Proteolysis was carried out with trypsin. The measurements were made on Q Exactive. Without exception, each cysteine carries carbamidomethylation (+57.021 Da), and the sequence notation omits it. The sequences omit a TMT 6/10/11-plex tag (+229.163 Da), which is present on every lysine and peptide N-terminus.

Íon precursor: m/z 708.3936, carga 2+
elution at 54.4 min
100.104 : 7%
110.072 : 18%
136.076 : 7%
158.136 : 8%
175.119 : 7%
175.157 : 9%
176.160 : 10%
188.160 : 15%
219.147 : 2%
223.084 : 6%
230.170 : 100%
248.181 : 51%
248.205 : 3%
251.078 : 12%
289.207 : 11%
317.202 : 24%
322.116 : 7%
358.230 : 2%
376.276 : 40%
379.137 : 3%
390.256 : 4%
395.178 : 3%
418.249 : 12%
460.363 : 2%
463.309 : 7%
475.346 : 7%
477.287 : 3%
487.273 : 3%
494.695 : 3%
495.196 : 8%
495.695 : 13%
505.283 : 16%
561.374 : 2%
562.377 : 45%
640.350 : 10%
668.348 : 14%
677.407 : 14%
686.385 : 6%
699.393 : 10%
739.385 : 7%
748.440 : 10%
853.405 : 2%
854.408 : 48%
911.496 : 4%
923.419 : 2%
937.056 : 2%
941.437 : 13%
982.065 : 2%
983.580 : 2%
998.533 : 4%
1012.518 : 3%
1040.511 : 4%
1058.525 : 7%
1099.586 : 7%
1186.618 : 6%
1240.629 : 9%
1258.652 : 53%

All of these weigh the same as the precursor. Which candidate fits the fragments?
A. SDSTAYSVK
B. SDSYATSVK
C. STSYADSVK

Chosen: C (STSYADSVK). Matched b and y ions per candidate: 8 for A, 8 for B and 16 for C.

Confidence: 0.99
Peak identities: imm(Y) = 136.076, cleaved tag = 230.170, a1 = 289.207, b1 = 317.202, y1 = 376.276, a2 = 390.256, b2 = 418.249, y2 = 475.346, a3 = 477.287, b3-H2O = 487.273, b3 = 505.283, y3 = 562.377, a4 = 640.350, b4 = 668.348, y4 = 677.407, precursor-H2O++ = 699.393, b5 = 739.385, y5 = 748.440, b6 = 854.408, y6 = 911.496, b7-H2O = 923.419, b7 = 941.437, y7 = 998.533, a8 = 1012.518, b8 = 1040.511, y8 = 1099.586